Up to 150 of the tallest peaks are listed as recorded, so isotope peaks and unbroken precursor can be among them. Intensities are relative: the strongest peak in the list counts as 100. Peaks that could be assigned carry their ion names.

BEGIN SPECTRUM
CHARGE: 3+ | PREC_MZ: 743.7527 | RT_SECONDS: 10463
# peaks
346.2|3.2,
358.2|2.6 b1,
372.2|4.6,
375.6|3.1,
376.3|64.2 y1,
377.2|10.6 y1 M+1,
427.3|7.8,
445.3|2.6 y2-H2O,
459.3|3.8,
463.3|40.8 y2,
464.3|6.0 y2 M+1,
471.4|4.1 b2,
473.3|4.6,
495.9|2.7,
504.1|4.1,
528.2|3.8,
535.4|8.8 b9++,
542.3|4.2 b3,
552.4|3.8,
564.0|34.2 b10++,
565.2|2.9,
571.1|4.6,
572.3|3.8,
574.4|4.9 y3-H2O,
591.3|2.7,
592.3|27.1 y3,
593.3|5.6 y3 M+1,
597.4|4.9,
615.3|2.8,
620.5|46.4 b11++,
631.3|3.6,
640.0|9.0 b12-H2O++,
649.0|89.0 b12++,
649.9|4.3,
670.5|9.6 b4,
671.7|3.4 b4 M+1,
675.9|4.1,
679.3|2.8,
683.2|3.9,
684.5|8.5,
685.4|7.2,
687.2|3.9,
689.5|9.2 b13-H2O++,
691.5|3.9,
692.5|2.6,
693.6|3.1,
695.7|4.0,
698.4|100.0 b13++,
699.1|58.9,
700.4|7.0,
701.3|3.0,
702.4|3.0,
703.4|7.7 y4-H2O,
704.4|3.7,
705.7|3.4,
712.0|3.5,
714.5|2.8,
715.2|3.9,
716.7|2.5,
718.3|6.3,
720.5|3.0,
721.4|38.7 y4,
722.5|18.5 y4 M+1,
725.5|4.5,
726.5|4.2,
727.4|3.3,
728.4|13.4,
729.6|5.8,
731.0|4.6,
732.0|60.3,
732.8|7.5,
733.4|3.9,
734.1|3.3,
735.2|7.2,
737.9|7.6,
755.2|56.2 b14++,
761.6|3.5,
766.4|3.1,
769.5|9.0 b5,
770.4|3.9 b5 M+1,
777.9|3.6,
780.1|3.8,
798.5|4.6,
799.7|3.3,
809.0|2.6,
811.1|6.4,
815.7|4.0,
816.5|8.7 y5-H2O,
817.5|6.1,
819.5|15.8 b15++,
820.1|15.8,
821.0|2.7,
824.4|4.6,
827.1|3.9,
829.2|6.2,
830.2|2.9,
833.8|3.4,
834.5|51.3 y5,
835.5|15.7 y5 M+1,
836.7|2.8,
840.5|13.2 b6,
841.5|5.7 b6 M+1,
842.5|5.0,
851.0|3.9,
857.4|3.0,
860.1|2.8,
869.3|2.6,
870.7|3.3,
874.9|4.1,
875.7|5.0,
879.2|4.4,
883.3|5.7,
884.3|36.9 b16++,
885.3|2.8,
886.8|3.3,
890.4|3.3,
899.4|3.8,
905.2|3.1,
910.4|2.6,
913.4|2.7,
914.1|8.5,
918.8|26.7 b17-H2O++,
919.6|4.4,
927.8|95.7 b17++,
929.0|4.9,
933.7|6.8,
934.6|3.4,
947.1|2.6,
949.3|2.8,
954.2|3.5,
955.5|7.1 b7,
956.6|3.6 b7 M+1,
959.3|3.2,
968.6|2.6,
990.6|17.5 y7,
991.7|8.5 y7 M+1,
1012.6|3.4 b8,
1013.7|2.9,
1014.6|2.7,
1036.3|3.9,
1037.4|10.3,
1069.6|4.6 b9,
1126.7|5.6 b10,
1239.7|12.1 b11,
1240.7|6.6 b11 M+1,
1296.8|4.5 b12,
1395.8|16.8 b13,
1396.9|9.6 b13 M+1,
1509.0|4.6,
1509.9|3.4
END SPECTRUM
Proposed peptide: [TMT6plex]-QLAQVADGGGLGVIEESK[TMT6plex]
How sure: 0.99
PTMs: a TMT 6/10/11-plex tag on the N-terminus and a TMT 6/10/11-plex tag on K18
Theoretical neutral mass: 2228.2418 Da
Error: -2.5 ppm
Bonds covered: 17 of 17
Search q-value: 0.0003
Precursor neutral mass: 2228.236 Da
Termini: one end was not made by the enzyme
Residues the ladder does not order: none

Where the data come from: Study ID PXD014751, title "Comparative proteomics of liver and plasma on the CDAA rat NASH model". Species of origin: Rattus norvegicus. The sample: strain: Han Wistar (RjHan:WI); time: 12 weeks on diet; diet: CDAA and CSAA animals mixed in one TMT plex. The peptides come from proteins digested with trypsin. The fragmentation method was CID, and the measurements were made on Orbitrap Fusion Lumos. Fragment tolerance: 0.5 m/z.